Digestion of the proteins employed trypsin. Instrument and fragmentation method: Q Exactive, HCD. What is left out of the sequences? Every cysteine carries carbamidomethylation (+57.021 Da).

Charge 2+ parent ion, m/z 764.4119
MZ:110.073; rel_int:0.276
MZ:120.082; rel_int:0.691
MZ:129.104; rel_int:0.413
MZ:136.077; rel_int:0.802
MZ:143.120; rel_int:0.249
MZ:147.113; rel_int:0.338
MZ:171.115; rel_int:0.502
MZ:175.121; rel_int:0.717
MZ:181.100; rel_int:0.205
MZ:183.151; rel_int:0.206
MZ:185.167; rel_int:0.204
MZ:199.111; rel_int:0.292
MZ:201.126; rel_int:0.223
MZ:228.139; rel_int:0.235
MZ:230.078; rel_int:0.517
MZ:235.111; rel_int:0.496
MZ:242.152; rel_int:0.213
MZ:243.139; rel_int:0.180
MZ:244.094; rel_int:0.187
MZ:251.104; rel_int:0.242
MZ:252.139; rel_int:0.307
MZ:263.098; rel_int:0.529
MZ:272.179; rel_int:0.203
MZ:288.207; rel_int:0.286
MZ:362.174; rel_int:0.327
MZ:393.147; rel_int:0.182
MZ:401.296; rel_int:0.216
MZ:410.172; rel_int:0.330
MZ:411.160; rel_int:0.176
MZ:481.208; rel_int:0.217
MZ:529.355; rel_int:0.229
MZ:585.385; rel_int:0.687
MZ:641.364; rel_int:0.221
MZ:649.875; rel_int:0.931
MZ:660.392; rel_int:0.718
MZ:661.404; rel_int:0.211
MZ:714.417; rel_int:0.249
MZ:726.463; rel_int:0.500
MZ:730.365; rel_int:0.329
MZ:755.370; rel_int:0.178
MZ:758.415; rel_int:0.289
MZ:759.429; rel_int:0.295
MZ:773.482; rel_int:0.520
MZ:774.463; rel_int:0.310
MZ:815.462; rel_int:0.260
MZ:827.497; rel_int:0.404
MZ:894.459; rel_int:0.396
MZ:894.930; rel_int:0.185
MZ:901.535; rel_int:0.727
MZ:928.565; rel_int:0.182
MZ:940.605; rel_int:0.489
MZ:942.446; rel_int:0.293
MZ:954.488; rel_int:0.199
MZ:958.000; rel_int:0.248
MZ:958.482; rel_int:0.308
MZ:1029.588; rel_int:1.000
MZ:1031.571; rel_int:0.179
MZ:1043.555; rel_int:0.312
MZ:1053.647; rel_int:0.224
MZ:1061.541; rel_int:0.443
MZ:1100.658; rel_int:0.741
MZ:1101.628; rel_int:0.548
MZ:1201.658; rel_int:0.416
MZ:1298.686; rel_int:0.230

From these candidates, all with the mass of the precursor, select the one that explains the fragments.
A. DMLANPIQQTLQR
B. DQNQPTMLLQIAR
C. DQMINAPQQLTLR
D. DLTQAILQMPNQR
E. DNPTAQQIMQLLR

DNPTAQQIMQLLR, labeled E. Series b and y, matched ions: 3 for A, 2 for B, 3 for C, 1 for D and 10 for E.

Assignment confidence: secure, 99%
Fragment annotation: y1 (175.12); y2 (288.21); y3 (401.30); y4 (529.36); y5 (660.39); y6 (773.48); y7 (901.54); y8 (1029.59); y10 (1201.66); y11++ (649.88); b2 (230.08); y11-NH3++ (641.36); b4-H2O (410.17); b4-NH3 (411.16); b5-H2O (481.21)